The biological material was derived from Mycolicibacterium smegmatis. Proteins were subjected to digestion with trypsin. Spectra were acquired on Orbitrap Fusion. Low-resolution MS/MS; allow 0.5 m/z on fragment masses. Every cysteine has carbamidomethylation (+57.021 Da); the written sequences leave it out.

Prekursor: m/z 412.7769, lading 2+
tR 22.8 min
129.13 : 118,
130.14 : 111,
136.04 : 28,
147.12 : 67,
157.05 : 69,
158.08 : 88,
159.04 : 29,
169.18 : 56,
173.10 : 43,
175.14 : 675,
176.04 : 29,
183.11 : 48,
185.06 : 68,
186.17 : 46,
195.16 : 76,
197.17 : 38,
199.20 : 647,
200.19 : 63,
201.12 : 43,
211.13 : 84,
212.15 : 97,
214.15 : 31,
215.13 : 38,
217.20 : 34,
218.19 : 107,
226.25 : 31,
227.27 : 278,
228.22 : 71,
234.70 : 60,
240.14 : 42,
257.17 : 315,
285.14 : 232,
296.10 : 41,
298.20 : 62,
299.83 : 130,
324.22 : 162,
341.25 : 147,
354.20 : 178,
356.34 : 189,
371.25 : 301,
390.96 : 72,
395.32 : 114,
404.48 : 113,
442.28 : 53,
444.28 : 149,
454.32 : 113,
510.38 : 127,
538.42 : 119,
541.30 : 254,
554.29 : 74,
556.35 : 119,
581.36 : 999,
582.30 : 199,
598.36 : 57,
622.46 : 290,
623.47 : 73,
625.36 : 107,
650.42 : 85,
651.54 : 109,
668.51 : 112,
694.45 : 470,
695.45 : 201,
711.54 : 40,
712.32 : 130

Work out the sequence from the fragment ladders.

At charge 2+, a precursor m/z of 412.7769 gives a neutral mass of 823.539 Da.

The y-ion series, read from the C-terminus, with a start of 19.018 (water plus a proton):
y1 175.14: +156.12 = R
y3 371.25: +196.11 = possibly P + V (order not shown)
y5 598.36: +227.11 = possibly A + R, or K/Q + V, or L/I + N (order not shown)
y6 711.54: +113.18 = L/I
Step from the last y ion to MH+: 113.01 = L/I

b series from the N-terminal end, starting value H+ (1.007):
b2 227.27: +226.26 = possibly E + P, or L/I + L/I (order not shown)
b3 298.20: +70.93 = A
b4 454.32: +156.12 = R
b6 650.42: +196.10 = possibly P + V (order not shown)
Step from the final b ion to the whole peptide (MH+ - H2O): 156.12 = R

Together the steps give LLAR<196.10>R, with each open stretch written as its mass. Leu and Ile weigh the same, so both are written L.

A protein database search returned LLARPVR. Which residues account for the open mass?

196.10: PV, 196.121 by calculation
Calculated mass 823.539 Da; observed 823.539 Da.

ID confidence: 95%
Peaks accounted for: {"175.14": "y1 +R", "371.25": "y3 +PV", "598.36": "y5 +AR", "299.83": "y5^2+", "711.54": "y6 +L", "356.34": "y6^2+", "227.27": "b2 +LL", "298.20": "b3 +A", "454.32": "b4 +R", "650.42": "b6 +PV", "157.05": "y1-H2O", "158.08": "y1-NH3", "257.17": "y2-NH3", "354.20": "y3-NH3", "510.38": "y4-NH3", "694.45": "y6-NH3", "199.20": "a2", "695.45": "y6-NH3 13C"}